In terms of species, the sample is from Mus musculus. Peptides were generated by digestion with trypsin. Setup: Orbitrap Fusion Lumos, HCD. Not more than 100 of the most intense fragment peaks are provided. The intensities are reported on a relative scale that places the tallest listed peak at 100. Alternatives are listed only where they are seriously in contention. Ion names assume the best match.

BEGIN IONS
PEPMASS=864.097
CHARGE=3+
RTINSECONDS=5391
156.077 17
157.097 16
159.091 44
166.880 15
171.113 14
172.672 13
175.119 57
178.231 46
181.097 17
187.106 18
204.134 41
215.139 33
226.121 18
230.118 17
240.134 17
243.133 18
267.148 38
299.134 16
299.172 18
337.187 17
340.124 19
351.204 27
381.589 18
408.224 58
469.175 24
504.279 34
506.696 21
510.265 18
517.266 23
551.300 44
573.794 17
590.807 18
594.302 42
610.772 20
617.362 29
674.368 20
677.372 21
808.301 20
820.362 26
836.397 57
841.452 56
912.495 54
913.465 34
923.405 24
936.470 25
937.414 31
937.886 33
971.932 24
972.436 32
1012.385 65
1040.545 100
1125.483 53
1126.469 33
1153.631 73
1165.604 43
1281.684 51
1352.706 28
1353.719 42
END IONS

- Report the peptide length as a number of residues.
  It has 23 residues.

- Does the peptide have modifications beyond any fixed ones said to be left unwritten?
  Yep: deamidation on N2.

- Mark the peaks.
  175.119 (y1), 340.124 (b3), 469.175 (b4), 504.279 (y4), 506.696 (b9++), 610.772 (b11-H2O++), 617.362 (y5), 808.301 (b7-H2O), 841.452 (y7), 912.495 (y8), 1012.385 (b9), 1040.545 (y9), 1125.483 (b10), 1153.631 (y10), 1281.684 (y11), 1352.706 (y12), 1353.719 (y12 isotope)

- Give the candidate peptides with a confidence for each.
  SN[Deamidated]HEEEVADLLAQIQASHITVER [95%]

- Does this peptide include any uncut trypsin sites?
  No missed sites.

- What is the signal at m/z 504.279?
  The peak at m/z 504.279 comes from y4, that is, the last 4 residues (TVER), charge 1+.

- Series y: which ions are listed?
  y1, y4, y5, y7, y8, y9, y10, y11 and y12.